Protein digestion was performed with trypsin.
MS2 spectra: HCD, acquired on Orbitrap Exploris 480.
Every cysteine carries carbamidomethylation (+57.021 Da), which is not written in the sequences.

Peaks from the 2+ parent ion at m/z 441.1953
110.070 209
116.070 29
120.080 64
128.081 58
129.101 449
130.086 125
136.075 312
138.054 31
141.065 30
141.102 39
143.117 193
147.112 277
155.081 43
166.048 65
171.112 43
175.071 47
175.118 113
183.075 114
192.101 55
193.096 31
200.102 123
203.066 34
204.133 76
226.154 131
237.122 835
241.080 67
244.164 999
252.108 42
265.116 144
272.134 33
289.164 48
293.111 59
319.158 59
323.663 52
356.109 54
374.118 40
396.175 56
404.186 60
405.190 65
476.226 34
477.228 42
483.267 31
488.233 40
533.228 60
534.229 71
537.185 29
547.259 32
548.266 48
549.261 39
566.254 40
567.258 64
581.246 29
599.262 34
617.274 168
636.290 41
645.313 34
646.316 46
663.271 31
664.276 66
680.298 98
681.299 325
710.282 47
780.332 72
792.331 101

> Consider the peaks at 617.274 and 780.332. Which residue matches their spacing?
That is a gap of 163.058, so it matches tyrosine (Y) (residue mass 163.063).

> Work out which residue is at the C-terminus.
It is lysine (K).

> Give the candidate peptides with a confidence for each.
TYEEDPK
Chance of being right: 99%

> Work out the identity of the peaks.
147.112 = y1 | 244.164 = y2 | 488.233 = y4 | 617.274 = y5 | 780.332 = y6 | 265.116 = b2 | 129.101 = y1-H2O | 130.086 = y1-NH3 | 226.154 = y2-H2O | 599.262 = y5-H2O | 237.122 = a2 | 293.111 = int(YE) | 356.109 = int(EED-H2O) | 374.118 = int(EED) | 136.075 = immonium Y